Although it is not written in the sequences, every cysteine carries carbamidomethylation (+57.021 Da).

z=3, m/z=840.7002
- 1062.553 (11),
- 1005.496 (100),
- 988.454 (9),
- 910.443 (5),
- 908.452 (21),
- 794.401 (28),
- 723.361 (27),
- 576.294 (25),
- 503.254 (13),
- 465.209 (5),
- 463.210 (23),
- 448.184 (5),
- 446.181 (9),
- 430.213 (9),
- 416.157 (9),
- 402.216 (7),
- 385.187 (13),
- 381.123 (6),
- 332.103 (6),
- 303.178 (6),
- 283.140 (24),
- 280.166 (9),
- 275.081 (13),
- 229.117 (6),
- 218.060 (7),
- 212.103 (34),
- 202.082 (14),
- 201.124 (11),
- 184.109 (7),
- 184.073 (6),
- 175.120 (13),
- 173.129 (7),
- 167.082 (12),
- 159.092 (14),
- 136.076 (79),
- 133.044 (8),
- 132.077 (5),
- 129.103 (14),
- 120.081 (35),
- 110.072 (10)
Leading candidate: SNSGFWNDINCGYPNAFICQR
Certainty: 90%
Competing matches: none found
Mods: only the fixed ones; Elemental formula: C109H154N32O34S2; Calculated mass: 2519.0747 Da; From protein: Macrophage mannose receptor 1 (MRC1, P22897); Position in protein: 904-924; Species: Homo sapiens; Residues the ladder does not order: S1-N2, S3-Y13, P14-N15
Assignments: 1005.496 (y8); 136.076 (Y immonium); 120.081 (F immonium); 212.103 (internal PN); 794.401 (y6); 723.361 (y5); 576.294 (y4); 283.140 (internal PNA); 463.210 (y3); 202.082 (b2); 159.092 (W immonium); 275.081 (internal NC); 503.254 (y8(2+)); 175.120 (y1); 201.124 (internal DI-CO); 446.181 (y3-NH3); 416.157 (internal WND); 133.044 (C(cam) immonium); 184.109 (internal PN-CO); 218.060 (internal CG); 332.103 (internal NCG); 184.073 (b2-H2O); 303.178 (y2); 229.117 (internal DI); 381.123 (internal CGY)

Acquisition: Material from Homo sapiens was analysed. How were the ions fragmented? By HCD.